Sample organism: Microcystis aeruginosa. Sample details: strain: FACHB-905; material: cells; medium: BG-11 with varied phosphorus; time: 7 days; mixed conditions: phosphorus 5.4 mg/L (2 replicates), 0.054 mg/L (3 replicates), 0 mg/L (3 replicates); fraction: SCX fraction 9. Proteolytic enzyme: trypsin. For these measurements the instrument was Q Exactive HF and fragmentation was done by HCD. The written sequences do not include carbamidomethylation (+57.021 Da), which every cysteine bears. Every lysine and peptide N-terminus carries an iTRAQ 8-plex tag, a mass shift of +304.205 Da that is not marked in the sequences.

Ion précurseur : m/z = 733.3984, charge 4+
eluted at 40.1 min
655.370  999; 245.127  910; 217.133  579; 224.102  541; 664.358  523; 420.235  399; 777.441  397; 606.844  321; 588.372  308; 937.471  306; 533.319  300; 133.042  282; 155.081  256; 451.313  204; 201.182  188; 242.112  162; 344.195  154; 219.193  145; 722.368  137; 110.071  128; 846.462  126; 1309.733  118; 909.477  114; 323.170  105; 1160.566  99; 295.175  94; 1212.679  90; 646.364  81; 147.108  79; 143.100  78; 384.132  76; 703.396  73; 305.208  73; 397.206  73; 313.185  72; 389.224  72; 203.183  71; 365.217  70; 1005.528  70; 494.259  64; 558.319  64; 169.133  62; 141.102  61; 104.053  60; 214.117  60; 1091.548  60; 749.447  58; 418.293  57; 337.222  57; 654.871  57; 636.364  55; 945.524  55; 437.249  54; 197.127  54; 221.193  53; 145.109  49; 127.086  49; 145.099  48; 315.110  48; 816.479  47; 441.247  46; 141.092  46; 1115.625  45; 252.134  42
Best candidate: DIMLCPGSVPFVPPGIEIDHK picked at isotope +1
Match confidence: almost certain, 99%
Alternative assignments: none found
Modifications: only the fixed ones
Bond coverage: 14 of 20
Protein: Dihydrolipoyl dehydrogenase (MAE_50450, B0JWY0)
Residues: 150-170
Stretches of unproven order: P6-G7, S8-V12, G15-I16
Marked peaks: 655.370 = y9²⁺; 245.127 = int. IM; 224.102 = int. PGS-H2O; 664.358 = b3; 420.235 = b1; 777.441 = b4; 606.844 = y8²⁺; 588.372 = y2; 937.471 = b5; 533.319 = b2; 133.042 = Imm-C(cam); 155.081 = int. PG; 451.313 = y1; 242.112 = int. PGS; 344.195 = int. VPF; 110.071 = Imm-H; 1309.733 = y9; 909.477 = a5; 1160.566 = b8-H2O; 1212.679 = y8; 646.364 = y9-H2O²⁺; 703.396 = y3; 305.208 = whole tag; 397.206 = int. PGIE; 365.217 = int. PPGI; 494.259 = int. PPGIE; 558.319 = y7²⁺; 169.133 = int. VP-CO; 104.053 = Imm-M; 1091.548 = b7; 749.447 = a4; 636.364 = a3; 945.524 = y5; 437.249 = y9³⁺; 197.127 = int. VP; 127.086 = int. PG-CO; 315.110 = int. CPG; 816.479 = y4; 441.247 = int. PFVP; 1115.625 = y7; 252.134 = int. PPG